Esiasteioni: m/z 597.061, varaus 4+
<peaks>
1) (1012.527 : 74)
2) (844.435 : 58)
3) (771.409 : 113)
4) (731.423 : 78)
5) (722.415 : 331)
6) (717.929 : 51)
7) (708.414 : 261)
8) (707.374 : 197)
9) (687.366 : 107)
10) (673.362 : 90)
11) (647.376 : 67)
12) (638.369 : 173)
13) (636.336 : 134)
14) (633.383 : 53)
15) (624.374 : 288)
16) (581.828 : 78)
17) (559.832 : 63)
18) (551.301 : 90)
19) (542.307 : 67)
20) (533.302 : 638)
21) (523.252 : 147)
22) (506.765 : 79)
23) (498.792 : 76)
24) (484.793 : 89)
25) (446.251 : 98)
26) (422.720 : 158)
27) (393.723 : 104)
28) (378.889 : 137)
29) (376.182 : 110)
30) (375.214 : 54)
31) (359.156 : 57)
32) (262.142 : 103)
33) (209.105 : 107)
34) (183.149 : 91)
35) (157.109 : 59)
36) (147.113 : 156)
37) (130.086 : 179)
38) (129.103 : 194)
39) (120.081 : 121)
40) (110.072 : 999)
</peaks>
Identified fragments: 147.11: y1 +K; 262.14: y2 +D; 376.18: y3 +N; 523.25: y4 +F; 636.34: y5 +L; 707.37: y6 +A; 844.44: y7 +H; 422.72: y7^2+; 1012.53: y9 +PA; 506.77: y9^2+; 375.21: b3 +RFA; 446.25: b4 +A; 393.72: b7^2+ +PSR; 498.79: b9^2+ +PL; 687.37: b12^2+ +S[Phospho]PL; 771.41: b14^2+ +PA; 129.10: y1-H2O; 130.09: y1-NH3; 359.16: y3-NH3; 533.30: b10-H3PO4^2+; 581.83: b11-H3PO4^2+; 638.37: b12-H3PO4^2+; 722.42: b14-H3PO4^2+; 209.11: AH internal; 110.07: Imm-H; 120.08: Imm-F
Call: RFAAPSRPLS[Phospho]PLPAHALFNDK (prob. 98%)
PTMs: phosphorylation on S10 | Elemental formula: C106H166N31O30P | Theoretical neutral mass: 2384.2155 Da | Backbone bonds with an ion: 12 of 20 | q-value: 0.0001 | From protein: Probable ATP-citrate synthase subunit 1 (B14D6.310, Q8X097) | Species: Neurospora crassa | Observed mass: 2384.215 Da

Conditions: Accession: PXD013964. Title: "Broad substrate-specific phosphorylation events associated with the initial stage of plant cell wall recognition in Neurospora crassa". The sample is from Neurospora crassa. Experimental condition: strain: FGSC 2489; genotype: wild type; medium: Vogel's salts, pre-grown on 2% sucrose; treatment: cellobiose; dose: 0.5%; time: 2 minute; extract: IMAC phosphopeptide enrichment. Proteins were proteolysed with trypsin. The instrument was Q Exactive.